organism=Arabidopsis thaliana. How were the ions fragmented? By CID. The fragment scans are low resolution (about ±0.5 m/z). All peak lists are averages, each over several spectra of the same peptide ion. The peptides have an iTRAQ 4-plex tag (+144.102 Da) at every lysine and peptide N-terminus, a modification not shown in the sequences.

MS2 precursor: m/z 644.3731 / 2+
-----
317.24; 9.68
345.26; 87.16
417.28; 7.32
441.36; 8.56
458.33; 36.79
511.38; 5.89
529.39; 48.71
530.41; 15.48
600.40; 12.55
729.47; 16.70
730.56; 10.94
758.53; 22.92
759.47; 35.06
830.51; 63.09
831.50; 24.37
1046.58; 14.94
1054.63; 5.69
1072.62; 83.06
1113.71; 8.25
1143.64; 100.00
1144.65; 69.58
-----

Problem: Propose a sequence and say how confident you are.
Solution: AEVSDIAIAVR, probability 98%

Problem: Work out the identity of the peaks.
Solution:
317.24  a2
345.26  y3 or b2
441.36  y4-NH3
458.33  y4
511.38  y5-H2O
529.39  y5
530.41  y5 isotope
759.47  b6
830.51  b7
831.50  b7 isotope
1054.63  y10-H2O
1072.62  y10
1113.71  b10

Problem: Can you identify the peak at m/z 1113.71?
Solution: At m/z 1113.71: b10, corresponding to the first 10 residues (AEVSDIAIAV), charge 1+.

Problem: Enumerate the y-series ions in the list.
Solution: y4, y5 and y10.